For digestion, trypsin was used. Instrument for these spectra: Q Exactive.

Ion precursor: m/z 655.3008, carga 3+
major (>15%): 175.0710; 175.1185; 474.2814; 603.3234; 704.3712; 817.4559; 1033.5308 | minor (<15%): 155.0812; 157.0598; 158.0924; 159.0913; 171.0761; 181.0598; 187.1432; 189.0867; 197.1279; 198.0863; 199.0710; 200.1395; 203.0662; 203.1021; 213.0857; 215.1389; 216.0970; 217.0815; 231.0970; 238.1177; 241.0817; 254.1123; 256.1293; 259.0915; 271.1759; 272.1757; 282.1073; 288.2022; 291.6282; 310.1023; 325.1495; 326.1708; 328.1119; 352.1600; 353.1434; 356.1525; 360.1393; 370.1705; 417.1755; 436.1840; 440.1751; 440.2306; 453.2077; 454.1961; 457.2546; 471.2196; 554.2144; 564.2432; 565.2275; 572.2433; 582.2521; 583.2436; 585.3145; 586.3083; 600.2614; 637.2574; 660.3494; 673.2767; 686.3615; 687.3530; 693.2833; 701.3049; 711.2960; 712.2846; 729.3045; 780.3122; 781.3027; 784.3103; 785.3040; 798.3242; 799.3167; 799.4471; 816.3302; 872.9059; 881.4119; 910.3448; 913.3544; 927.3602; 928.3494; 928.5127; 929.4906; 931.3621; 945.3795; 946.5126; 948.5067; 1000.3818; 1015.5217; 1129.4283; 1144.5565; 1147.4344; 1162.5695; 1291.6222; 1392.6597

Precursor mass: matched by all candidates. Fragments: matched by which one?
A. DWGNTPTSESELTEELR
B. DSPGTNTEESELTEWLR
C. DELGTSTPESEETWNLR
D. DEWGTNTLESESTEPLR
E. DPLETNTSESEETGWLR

Select B (DSPGTNTEESELTEWLR). Tally of matched b and y ions: 2 for A, 15 for B, 2 for C, 2 for D and 5 for E.

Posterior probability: 99%
Ions assigned: y1 +R = 175.1185; y2 +L = 288.2022; y3 +W = 474.2814; y4 +E = 603.3234; y5 +T = 704.3712; y6 +L = 817.4559; y8 +SE = 1033.5308; y9 +E = 1162.5695; y10 +E = 1291.6222; y11 +T = 1392.6597; y15^2 = 881.4119; b2 +DS = 203.0662; b7 = 673.2767; b9 +EE = 931.3621; b11 +SE = 1147.4344; y1-NH3 = 158.0924; y2-NH3 = 271.1759; y3-NH3 = 457.2546; y4-H2O = 585.3145; y5-H2O = 686.3615; y6-H2O = 799.4471; y8-H2O = 1015.5217; y9-H2O = 1144.5565; y15-NH3^2 = 872.9059; b3-H2O = 282.1073; b5-H2O = 440.1751; b6-H2O = 554.2144; b8-H2O = 784.3103; b9-H2O = 913.3544; b10-H2O = 1000.3818; b11-H2O = 1129.4283; a2 = 175.0710; internal-PG = 155.0812; internal-LT-CO = 187.1432; internal-ES-CO = 189.0867; internal-LT-H2O = 197.1279; internal-TN-H2O = 198.0863; internal-ES-H2O = 199.0710; internal-TE-CO = 203.1021; internal-TE-H2O = 213.0857; internal-LT = 215.1389; internal-TN = 216.0970; internal-ES = 217.0815; internal-TE = 231.0970; internal-PGT-H2O = 238.1177; internal-EE-H2O = 241.0817; internal-PGT = 256.1293; internal-EE = 259.0915; internal-TEE = 360.1393; internal-PGTN = 370.1705; internal-TEW = 417.1755; internal-PGTNT = 471.2196; internal-PGTNTE = 600.2614; imm W = 159.0913